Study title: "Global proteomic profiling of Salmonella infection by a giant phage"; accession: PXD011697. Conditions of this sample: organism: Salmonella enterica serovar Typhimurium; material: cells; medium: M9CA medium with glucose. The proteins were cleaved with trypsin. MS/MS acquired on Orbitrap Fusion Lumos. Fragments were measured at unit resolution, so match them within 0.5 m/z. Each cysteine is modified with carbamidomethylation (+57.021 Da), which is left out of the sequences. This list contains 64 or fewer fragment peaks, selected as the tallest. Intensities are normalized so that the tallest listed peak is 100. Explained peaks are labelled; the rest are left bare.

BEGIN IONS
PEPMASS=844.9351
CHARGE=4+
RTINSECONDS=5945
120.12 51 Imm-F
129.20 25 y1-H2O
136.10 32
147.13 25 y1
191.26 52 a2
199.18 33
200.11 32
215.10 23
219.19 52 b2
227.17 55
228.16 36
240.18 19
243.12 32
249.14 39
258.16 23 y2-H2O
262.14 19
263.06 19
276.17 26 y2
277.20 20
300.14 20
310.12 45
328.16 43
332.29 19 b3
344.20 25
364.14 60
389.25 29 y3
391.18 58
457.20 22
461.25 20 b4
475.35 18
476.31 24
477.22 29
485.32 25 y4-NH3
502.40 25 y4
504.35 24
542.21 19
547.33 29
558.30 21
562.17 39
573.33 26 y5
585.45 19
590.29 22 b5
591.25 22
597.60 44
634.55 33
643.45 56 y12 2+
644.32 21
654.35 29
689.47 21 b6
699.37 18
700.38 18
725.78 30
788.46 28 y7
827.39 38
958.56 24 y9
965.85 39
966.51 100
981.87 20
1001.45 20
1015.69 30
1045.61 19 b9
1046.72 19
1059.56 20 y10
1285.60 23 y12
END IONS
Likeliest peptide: AFLEEVDKLSQQNITM(ox)DLPETLGSQAILEK
Confidence: 99%
Modified residues: oxidation on M16
Neutral mass: 3375.711 Da
Order not fixed by the main ion series: A1-F2, D7-L9, S10-L18, P19-E20, L22-G23, S24-Q25